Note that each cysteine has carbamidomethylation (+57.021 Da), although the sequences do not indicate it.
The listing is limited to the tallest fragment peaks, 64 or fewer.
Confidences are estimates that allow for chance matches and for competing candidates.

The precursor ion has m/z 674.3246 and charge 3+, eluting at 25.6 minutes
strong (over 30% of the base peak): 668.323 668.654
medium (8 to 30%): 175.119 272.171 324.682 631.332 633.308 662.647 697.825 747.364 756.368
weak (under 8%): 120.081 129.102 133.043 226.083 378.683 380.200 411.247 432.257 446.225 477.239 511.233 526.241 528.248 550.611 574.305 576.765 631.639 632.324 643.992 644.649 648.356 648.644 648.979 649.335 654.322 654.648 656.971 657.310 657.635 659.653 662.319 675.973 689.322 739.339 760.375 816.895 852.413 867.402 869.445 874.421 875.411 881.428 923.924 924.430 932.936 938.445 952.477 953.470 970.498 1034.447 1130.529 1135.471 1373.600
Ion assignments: y1 +R = 175.119 | y2 +P = 272.171 | y5 +GYR = 648.356 | y5(2+) = 324.682 | y7(2+) +NE = 446.225 | y8(2+) +C = 526.241 | y9(2+) +T = 576.765 | y10(2+) +I = 633.308 | y11(2+) +E = 697.825 | y12(2+) +V = 747.364 | y13(3+) +R = 550.611 | y15(3+) +NE = 631.639 | b4 = 528.248 | b6 +VE = 756.368 | b6(2+) = 378.683 | b7 +I = 869.445 | b8 +T = 970.498 | b9 +C = 1130.529 | b11 +NE = 1373.600 | b14(2+) +GYR = 875.411 | b15(2+) +P = 923.924 | y3-NH3 = 411.247 | y4-NH3 = 574.305 | y5-NH3 = 631.332 | y6-NH3 = 760.375 | y6-H2O(2+) = 380.200 | y7-NH3 = 874.421 | y8-NH3 = 1034.447 | y11-NH3(2+) = 689.322 | y13-NH3(2+) = 816.895 | y14-NH3(2+) = 881.428 | y15-NH3(2+) = 938.445 | b2-NH3 = 226.083 | b4-NH3 = 511.233 | b6-NH3 = 739.339 | b7-NH3 = 852.413 | b8-H2O = 952.477 | b8-NH3 = 953.470 | b8-NH3(2+) = 477.239 | parent-H2O(3+) = 668.323 | parent-NH3(3+) = 668.654 | imm C(cam) = 133.043 | b15(2+) iso1 = 924.430
Proposed peptide: QNERVEITCNEGYRPR (confident)
PTMs: only the fixed ones | Theoretical neutral mass: 2019.9545 Da | Precursor mass error: -1.2 ppm | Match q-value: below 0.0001 | Protein match: Sushi domain-containing protein (A0A8C4NNZ1) | Protein positions: 635-650 | Taxon: Dicentrarchus labrax | Neutral mass: 2019.952 Da | Residues the ladder does not order: N2-E3, N10-E11, G12-R14

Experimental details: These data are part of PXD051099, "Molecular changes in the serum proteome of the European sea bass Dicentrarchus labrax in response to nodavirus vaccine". Sample from Dicentrarchus labrax. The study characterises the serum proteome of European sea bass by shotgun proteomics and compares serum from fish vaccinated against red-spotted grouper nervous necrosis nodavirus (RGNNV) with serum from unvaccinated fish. Recorded for this sample: material: blood serum. Protein digestion was performed with trypsin. For these measurements the instrument was Orbitrap Exploris 480.